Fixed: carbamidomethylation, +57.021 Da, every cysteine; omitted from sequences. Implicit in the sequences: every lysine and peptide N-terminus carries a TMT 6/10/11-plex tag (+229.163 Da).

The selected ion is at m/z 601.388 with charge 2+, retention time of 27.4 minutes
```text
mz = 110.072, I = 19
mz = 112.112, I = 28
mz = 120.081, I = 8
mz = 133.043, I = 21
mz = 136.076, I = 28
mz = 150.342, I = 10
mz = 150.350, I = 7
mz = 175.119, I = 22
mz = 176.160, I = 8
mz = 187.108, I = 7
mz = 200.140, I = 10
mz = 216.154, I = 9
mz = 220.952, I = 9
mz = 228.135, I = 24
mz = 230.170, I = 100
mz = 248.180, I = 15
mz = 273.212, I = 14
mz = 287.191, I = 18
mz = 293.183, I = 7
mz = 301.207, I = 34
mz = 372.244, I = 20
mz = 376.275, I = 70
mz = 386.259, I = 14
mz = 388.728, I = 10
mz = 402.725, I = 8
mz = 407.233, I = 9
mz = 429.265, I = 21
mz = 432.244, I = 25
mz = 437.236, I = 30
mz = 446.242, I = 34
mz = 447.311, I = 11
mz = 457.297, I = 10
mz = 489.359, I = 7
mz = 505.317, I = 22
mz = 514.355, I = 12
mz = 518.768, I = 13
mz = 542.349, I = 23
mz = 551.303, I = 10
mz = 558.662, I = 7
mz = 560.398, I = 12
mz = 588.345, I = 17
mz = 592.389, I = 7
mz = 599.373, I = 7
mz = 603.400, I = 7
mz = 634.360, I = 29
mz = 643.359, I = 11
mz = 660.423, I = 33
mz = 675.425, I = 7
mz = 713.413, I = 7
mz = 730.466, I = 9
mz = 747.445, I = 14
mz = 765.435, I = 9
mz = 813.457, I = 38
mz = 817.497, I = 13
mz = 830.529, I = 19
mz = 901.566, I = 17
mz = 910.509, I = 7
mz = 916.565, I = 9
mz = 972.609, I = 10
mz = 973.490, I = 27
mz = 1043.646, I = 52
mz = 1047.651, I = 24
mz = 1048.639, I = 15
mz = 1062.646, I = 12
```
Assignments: {"y1": 376.275, "y2": 489.359, "y4": 603.400, "y5": 660.423, "y7": 830.529, "y8": 901.566, "b1": 301.207, "b2": 372.244, "b3": 429.265, "b4": 542.349, "b5": 599.373, "b7": 713.413, "a1": 273.212, "a4": 514.355, "internal GIG": 228.135, "intact tag": 230.170}
Best match: AAGIGGGLK - 0.99
Monoisotopic mass: 1200.7596 Da | Matched intensity: 36% | Bond coverage: 7 of 8 | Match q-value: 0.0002 | Precursor neutral mass: 1200.761 Da | Order not fixed by the main ion series: none

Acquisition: Organism of origin: Oceanidesulfovibrio marinus. The sample: run type: fraction series; strain: CS1; material: cells. Protease: trypsin. Note that the data were acquired on Q Exactive Plus with HCD fragmentation.